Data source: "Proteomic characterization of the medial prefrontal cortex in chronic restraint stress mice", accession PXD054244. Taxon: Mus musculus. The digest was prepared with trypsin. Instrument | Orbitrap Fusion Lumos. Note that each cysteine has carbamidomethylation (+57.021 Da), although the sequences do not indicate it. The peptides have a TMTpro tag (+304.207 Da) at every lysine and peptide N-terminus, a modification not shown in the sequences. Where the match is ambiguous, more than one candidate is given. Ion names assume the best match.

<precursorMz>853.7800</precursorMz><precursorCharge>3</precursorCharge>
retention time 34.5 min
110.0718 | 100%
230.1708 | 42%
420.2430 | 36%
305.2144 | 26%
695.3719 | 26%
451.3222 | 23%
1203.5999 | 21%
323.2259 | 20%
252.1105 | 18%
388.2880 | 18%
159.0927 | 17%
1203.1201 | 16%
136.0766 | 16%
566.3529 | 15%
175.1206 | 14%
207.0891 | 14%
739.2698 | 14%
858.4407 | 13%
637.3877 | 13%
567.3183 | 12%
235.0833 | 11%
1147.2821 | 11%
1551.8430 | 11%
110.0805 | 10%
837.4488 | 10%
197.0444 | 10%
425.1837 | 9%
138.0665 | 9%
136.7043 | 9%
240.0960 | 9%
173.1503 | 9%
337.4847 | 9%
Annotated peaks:
136.0766,Imm-Y
305.2144,tag ion
420.2430,b1
451.3222,y1
566.3529,y2
567.3183,b2
637.3877,y3
695.3719,b3
858.4407,b4
Top hit: DFQYNEEEMKADK
Probability: 99%
Elemental formula: C94[13C]21H178N20[15N]6O36S | Calculated mass: 2558.3144 Da | Mass error: +1.5 ppm | Intensity explained: 31% | Backbone bonds with an ion: 7 of 12 | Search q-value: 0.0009 | Source protein: V-type proton ATPase subunit C 1 (Atp6v1c1, Q9Z1G3) | Residues: 250-262 | Organism: Mus musculus | Observed mass: 2558.318 Da